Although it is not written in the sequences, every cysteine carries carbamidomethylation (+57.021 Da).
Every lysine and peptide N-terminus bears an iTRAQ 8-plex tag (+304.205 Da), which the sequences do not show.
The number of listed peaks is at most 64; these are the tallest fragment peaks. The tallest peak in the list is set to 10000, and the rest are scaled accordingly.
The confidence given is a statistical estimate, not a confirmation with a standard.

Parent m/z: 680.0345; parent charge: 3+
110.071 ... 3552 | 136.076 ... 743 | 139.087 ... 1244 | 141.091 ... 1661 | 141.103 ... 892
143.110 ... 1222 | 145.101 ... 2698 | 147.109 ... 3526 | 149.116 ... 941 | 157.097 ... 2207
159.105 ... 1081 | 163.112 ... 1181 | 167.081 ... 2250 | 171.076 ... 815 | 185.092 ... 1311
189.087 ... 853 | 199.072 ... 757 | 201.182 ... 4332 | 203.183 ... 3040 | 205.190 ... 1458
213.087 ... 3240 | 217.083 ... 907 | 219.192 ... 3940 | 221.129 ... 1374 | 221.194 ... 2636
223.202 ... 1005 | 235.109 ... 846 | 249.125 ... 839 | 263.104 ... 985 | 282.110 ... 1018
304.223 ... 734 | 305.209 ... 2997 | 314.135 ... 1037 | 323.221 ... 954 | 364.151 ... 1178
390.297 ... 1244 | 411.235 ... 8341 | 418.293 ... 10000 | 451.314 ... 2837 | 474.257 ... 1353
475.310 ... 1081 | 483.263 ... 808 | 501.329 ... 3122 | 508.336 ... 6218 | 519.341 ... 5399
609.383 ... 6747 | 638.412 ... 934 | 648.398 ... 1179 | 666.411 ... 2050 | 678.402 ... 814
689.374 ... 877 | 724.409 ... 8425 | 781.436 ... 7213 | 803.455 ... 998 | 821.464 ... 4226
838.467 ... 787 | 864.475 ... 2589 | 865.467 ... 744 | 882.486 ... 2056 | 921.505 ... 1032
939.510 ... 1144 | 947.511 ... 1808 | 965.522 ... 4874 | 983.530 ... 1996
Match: LTFDTTFSPN[Deamidated]TGK (near certain)
Mods: deamidation on N10
Elemental formula: C78[13C]14H144N20[15N]2O29
Monoisotopic mass: 2037.0880 Da
Share of listed intensity explained: 64%
Bonds covered: 11 of 12
Observed mass: 2037.082 Da
Order not fixed by the main ion series: F7-S8
Ions assigned: 157.097 = int. SP-CO, 167.081 = int. SP-H2O, 185.092 = int. SP, 189.087 = int. DT-CO, 199.072 = int. DT-H2O, 213.087 = int. PN[Deamidated], 217.083 = int. DT, 305.209 = tag ion, 314.135 = int. PN[Deamidated]T, 390.297 = a1, 411.235 = y5 2+, 418.293 = b1, 451.314 = y1, 501.329 = b2-H2O, 508.336 = y2, 519.341 = b2, 609.383 = y3, 638.412 = a3, 648.398 = b3-H2O, 666.411 = b3, 724.409 = y4, 781.436 = b4, 803.455 = y5-H2O, 821.464 = y5, 864.475 = b5-H2O, 882.486 = b5, 965.522 = b6-H2O, 983.530 = b6

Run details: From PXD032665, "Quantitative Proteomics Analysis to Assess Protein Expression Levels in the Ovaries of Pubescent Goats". The sample comes from Capra hircus. Ovarian proteins extracted, trypsin digested, iTRAQ labelled and pooled; Easy-nLC 1200 C18 nano-LC (60 min gradient) coupled to Orbitrap Exploris 480, nano-ESI positive, data-dependent acquisition with HCD. Sample conditions: strain: Anhui white goat; material: ovary; itraq mix: prepubertal and pubertal ovaries. enzyme=trypsin.